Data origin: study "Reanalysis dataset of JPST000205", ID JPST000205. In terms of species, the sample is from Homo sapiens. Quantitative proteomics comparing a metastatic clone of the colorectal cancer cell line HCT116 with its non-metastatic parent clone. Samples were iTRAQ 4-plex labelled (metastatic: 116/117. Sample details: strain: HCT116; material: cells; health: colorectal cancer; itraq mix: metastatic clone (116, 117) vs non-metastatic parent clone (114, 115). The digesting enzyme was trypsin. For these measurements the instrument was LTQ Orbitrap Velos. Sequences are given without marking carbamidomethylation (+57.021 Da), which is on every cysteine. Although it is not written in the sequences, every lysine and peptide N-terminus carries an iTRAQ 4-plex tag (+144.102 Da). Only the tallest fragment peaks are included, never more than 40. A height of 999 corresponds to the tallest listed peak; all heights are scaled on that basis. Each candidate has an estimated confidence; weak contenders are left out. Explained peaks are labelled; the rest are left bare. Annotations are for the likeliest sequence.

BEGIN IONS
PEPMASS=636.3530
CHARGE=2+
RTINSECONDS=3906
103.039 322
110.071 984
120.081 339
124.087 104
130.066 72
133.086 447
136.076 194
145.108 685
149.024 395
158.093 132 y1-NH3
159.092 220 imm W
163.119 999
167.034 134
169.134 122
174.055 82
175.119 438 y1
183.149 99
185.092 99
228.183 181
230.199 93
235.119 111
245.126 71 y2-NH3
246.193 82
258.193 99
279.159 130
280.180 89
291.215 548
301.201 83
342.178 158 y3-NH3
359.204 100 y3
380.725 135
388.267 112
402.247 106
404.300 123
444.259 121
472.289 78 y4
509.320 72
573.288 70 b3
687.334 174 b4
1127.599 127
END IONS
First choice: WQNNLLPSR (99%)
PTMs: only the fixed ones
Chemical formula: C54[13C]3H90N17[15N]O15
Monoisotopic mass: 1270.6904 Da
Intensity explained: 17%
Bond coverage: 5 of 8
Precursor neutral mass: 1270.691 Da